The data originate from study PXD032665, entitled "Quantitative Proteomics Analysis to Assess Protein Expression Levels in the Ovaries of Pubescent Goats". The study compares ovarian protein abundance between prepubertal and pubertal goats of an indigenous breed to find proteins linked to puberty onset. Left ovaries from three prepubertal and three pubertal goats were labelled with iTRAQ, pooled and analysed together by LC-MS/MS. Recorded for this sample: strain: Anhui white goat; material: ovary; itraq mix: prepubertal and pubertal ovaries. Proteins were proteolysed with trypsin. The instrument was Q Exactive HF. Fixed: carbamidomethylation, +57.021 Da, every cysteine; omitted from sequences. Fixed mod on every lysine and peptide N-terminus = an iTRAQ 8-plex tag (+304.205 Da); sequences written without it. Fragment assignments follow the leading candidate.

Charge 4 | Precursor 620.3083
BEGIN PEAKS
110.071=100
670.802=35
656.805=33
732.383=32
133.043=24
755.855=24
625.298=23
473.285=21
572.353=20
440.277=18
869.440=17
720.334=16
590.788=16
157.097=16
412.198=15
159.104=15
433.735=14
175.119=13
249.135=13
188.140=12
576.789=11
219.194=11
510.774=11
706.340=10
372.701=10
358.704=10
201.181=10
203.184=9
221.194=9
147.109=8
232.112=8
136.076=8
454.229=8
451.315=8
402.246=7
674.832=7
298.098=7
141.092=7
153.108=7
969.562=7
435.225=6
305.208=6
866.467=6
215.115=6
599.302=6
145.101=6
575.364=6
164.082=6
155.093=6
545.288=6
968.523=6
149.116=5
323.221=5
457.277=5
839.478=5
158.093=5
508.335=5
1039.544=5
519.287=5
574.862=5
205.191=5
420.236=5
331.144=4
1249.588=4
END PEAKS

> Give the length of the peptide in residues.
Residues: 19.

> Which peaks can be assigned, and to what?
y1 at 175.119, y4 at 402.246, y5 at 473.285, y6 at 572.353, y7 at 732.383, y8 at 869.440, y8 2+ at 435.225, y9 at 968.523, y10 at 1039.544, b4 at 866.467, b4 2+ at 433.735, b6 2+ at 510.774, b7 2+ at 590.788, b8 2+ at 670.802, b9 2+ at 720.334, b10 2+ at 755.855, y1-NH3 at 158.093, y2-NH3 at 215.115, internal HC at 298.098, internal CVA at 331.144, imm(H) at 110.071, imm(C(cam)) at 133.043

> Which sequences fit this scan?
FREEPGCCVAVHCVAGLGR (confidence 0.99)

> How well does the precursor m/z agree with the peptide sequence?
The mass error is +0.3 ppm, as the calculated m/z is 620.3081.

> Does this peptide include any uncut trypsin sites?
The chain stayed uncut after R2, which makes 1.

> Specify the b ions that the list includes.
b4, b6, b7, b8, b9 and b10.

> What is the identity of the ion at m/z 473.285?
The peak at m/z 473.285 is the ion y5, which here means the last 5 residues (AGLGR), charge 1+.